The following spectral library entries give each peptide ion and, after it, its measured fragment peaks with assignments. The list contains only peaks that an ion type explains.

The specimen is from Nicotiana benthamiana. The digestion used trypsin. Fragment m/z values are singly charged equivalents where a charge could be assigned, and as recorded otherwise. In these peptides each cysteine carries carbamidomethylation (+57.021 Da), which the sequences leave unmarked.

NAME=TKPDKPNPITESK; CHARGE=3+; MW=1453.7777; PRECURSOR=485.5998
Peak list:
1. peak 102.055 / 2 "imm E"
2. peak 129.102 / 100 "y1-H2O"
3. peak 130.086 / 5 "y1-NH3"
4. peak 147.113 / 7 "y1"
5. peak 212.139 / 5 "b2-H2O"
6. peak 213.123 / 1 "b2-NH3"
7. peak 230.150 / 10 "b2"
8. peak 341.182 / 7 "int. KPD"
9. peak 552.278 / 2 "int. PDKPN"
10. peak 674.372 / 8 "y6"
11. peak 788.414 / 2 "y7"
12. peak 867.458 / 2 "y8-H2O"
13. peak 885.468 / 29 "y8"
14. peak 1013.562 / 8 "y9"
15. peak 1128.590 / 3 "y10"
16. peak 1207.631 / 2 "y11-H2O"
17. peak 1225.642 / 37 "y11"
Assignment confidence: 0.99

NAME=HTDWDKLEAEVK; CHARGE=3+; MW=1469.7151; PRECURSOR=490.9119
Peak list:
1. peak 102.055 / 9 "imm E"
2. peak 110.072 / 75 "imm H"
3. peak 129.102 / 100 "y1-H2O"
4. peak 130.086 / 33 "y1-NH3"
5. peak 147.113 / 49 "y1"
6. peak 159.092 / 18 "imm W"
7. peak 239.114 / 22 "b2"
8. peak 246.181 / 38 "y2"
9. peak 354.141 / 12 "b3"
10. peak 446.261 / 17 "y4"
11. peak 575.304 / 33 "y5"
12. peak 637.237 / 15 "b5-H2O"
13. peak 655.247 / 33 "b5"
14. peak 688.388 / 33 "y6"
15. peak 878.416 / 12 "b7-H2O"
16. peak 1117.589 / 11 "y9"
17. peak 1470.723 / 30 "prec"
Assignment confidence: 0.99